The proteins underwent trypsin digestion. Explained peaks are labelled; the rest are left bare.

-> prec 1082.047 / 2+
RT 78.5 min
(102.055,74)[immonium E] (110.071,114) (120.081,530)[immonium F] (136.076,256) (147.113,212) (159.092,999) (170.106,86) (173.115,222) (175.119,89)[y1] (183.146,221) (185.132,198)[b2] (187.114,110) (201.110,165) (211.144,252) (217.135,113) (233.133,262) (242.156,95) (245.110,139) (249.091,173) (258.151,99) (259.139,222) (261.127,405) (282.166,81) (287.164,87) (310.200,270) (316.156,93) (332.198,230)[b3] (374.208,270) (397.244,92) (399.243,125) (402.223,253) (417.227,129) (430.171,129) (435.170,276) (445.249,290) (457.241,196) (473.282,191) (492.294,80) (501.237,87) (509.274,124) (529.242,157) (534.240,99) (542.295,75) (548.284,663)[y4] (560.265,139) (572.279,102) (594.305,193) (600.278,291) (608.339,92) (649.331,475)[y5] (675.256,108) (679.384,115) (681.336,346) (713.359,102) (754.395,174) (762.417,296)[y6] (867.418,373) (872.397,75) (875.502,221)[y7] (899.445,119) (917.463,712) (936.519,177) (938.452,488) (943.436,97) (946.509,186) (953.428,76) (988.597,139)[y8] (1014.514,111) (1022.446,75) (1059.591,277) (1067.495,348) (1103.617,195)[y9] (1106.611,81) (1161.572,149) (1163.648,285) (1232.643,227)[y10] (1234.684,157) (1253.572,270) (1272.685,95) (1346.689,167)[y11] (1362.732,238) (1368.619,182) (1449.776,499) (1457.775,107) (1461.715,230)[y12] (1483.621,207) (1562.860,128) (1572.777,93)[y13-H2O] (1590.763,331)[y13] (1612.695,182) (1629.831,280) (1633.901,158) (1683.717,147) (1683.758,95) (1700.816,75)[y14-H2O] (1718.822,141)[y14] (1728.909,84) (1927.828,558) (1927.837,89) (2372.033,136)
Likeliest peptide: LAFLQEDNEDLLLTPFER
Reliability: 0.99
Modifications: none; Chemical formula: C98H151N23O32; Explained intensity: 21%; Bonds covered: 14 of 17; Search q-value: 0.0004